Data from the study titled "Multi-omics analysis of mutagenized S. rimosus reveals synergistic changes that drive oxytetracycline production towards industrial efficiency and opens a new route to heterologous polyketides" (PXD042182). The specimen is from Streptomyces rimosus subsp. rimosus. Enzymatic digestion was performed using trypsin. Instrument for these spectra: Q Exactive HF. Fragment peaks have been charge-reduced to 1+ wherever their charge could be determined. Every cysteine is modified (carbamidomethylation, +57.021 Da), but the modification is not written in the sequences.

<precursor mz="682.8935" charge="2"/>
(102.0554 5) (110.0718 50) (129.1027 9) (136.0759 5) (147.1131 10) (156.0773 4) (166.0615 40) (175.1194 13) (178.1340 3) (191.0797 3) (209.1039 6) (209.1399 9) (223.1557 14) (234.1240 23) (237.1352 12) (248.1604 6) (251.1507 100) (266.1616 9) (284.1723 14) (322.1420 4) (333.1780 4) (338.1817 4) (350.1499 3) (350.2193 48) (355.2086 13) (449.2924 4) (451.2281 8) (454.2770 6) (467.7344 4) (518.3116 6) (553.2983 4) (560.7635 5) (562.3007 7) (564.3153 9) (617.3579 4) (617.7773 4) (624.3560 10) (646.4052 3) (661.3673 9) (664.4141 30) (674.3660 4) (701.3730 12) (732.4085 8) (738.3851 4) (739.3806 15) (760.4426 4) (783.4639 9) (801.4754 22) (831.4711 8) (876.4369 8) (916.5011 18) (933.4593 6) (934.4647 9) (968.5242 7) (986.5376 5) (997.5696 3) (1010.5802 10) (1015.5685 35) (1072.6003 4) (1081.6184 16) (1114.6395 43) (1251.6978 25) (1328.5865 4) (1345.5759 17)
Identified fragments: y1 +K = 147.11; y2 +H = 284.17; y3 +A = 355.21; y4 +V = 454.28; y6 +PL = 664.41; y7 +H = 801.48; y8 +D = 916.50; y9 +V = 1015.57; y10 +V = 1114.64; y11 +H = 1251.70; b2 +IH = 251.15; b3 +V = 350.22; b4 +V = 449.29; b5 +D = 564.32; b6 +H = 701.37; b9 +PLV = 1010.58; b10 +A = 1081.62; y1-H2O = 129.10; y2-H2O = 266.16; y3-NH3 = 338.18; a2 = 223.16; internal AH = 209.10; internal HV-CO = 209.14; internal HV = 237.14; internal HVVD = 451.23; internal PLVAH = 518.31; imm H = 110.07
Best match: IHVVDHPLVAHK 0.99
Chemical formula: C63H101N19O15
Calculated mass: 1363.7725 Da
Protein match: Uracil phosphoribosyltransferase (upp, A0ABY3Z1E2)
Taxon: Streptomyces rimosus
Measured neutral mass: 1363.772 Da